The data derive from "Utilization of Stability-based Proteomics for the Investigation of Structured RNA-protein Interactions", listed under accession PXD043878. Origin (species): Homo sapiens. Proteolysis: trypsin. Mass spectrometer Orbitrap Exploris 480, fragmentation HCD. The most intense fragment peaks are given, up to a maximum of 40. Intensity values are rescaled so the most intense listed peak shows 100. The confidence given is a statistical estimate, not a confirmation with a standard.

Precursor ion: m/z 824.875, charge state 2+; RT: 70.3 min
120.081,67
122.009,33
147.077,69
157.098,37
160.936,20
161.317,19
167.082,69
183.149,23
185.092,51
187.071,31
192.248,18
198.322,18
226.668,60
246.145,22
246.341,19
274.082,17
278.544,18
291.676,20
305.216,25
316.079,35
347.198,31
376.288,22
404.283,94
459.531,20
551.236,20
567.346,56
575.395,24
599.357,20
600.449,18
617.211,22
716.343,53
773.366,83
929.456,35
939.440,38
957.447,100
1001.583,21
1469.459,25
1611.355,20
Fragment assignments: 957.447: b6, 404.283: b1, 773.366: b4, 147.077: y1, 567.346: b2, 716.343: b3, 939.440: b6-H2O, 929.456: a6, 305.216: intact tag, 246.145: y2, 376.288: a1
Best hit: [TMTpro]-VYC[Methylthio]GPSPSC[Methylthio]LVQ
Match probability: 99%
Close rivals: none close
Molecular formula: C64[13C]7H114N14[15N]2O20S4; Theoretical neutral mass: 1647.7454 Da; Bond coverage: 7 of 11; Taxon: Homo sapiens; Observed mass: 1647.735 Da; Peptide ends: one end was not made by the enzyme